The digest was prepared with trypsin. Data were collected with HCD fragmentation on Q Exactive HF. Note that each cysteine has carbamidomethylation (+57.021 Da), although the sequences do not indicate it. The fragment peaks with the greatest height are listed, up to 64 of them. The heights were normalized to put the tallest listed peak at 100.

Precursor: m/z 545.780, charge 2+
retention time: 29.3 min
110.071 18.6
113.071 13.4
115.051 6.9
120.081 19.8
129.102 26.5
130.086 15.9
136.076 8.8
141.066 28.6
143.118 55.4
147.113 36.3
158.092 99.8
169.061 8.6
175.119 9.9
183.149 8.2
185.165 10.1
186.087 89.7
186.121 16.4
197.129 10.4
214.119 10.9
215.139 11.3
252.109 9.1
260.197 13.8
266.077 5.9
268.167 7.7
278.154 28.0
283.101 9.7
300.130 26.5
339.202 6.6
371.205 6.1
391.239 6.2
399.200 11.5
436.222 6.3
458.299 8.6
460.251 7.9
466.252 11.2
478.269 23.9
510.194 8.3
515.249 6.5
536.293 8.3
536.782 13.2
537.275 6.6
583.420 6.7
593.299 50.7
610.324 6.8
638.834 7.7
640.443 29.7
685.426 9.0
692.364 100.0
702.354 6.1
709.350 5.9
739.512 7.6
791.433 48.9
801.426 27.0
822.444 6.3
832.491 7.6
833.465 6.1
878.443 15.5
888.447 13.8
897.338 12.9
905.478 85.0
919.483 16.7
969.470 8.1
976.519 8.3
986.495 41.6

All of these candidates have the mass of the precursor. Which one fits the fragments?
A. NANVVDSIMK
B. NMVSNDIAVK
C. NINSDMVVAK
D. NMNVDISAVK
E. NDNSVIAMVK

Answer: A
Matched ions (b and y): 12 for A, 2 for B, 2 for C, 2 for D and 2 for E.

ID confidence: almost certain, 99%
Matched peaks: 129.10 y1-H2O | 130.09 y1-NH3 | 147.11 y1 | 158.09 a2 | 169.06 b2-NH3 | 186.09 b2 | 214.12 NV internal | 278.15 y2 | 283.10 b3-NH3 | 300.13 b3 | 371.21 a4 | 391.24 y3 | 399.20 b4 | 478.27 y4 | 536.78 prec-H2O²⁺ | 593.30 y5 | 692.36 y6 | 791.43 y7 | 888.45 y8-NH3 | 905.48 y8 | 976.52 y9